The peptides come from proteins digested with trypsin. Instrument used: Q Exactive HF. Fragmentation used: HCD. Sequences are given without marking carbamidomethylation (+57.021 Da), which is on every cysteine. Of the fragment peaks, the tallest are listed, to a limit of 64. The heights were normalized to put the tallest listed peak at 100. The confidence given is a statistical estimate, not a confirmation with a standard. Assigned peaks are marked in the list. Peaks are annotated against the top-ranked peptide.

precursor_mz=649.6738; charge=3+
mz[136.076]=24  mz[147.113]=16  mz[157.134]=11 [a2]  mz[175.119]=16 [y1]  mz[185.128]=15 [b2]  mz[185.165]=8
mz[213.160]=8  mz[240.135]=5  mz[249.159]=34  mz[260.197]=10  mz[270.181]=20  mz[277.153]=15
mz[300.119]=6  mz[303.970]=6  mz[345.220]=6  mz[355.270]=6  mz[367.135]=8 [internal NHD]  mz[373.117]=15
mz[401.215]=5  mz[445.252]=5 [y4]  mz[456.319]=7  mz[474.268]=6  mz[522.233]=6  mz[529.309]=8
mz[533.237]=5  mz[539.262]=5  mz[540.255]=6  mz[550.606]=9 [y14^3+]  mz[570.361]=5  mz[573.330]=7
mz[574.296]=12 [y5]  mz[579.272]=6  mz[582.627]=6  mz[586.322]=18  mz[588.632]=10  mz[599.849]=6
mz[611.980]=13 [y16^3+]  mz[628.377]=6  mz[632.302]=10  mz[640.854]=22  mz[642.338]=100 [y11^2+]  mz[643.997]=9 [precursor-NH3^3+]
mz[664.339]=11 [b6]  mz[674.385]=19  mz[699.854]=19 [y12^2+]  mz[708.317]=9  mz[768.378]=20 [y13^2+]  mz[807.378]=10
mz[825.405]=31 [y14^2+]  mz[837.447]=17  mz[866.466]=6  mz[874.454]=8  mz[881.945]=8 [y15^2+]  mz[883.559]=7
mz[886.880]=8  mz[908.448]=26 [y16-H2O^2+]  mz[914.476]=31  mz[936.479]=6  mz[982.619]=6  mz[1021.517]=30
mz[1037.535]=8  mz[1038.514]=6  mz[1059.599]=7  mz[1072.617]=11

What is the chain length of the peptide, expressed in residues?
Peptide length = 17 residues.

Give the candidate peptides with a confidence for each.
1) LAINHDPLERVDEAQAR: firm
Another precursor seems to contribute: YILTVENSSGSK [z=2] - 147.113 (y1) | 277.153 (b2) | 579.272 (y6) | 708.317 (y7) | 807.378 (y8) | 1021.517 (y10)